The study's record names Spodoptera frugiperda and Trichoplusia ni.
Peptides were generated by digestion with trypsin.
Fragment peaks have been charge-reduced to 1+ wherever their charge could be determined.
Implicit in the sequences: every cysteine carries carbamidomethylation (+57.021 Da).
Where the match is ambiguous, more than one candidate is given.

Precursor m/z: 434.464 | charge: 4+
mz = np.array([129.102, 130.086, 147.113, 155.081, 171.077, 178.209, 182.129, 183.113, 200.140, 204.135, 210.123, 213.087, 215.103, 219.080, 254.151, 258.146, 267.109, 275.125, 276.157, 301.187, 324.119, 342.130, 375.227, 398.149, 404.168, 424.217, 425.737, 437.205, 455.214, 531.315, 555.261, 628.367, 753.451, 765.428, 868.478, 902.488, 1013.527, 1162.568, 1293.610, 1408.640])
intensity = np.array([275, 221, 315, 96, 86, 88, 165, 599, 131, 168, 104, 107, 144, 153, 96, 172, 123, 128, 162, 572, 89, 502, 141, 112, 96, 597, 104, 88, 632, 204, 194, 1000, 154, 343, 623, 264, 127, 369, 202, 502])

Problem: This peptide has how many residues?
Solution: 15 residues.

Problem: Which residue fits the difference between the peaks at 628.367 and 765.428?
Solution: gap=137.061; residue=histidine (H); residue mass=137.059

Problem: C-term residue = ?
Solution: It is lysine (K).

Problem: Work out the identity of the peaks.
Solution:
147.113: y1 +K
276.157: y2 +E
375.227: y3 +V
531.315: y5 +GV
628.367: y6 +P
765.428: y7 +H
902.488: y8 +H
1162.568: y10 +ME
1293.610: y11 +M
1408.640: y12 +D
129.102: y1-18
130.086: y1-17
258.146: y2-18
1013.527: y9-18
210.123: b2-18
424.217: b4-18
555.261: b5-18
200.140: a2
155.081: internal-PG
215.103: internal-VD
254.151: internal-PGV
267.109: internal-EH
275.125: internal-HH
398.149: internal-MEH
404.168: internal-EHH

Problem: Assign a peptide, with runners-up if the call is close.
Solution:
#1 QVVDMMEHHPGVVEK - confident

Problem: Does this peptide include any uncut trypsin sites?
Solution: None present.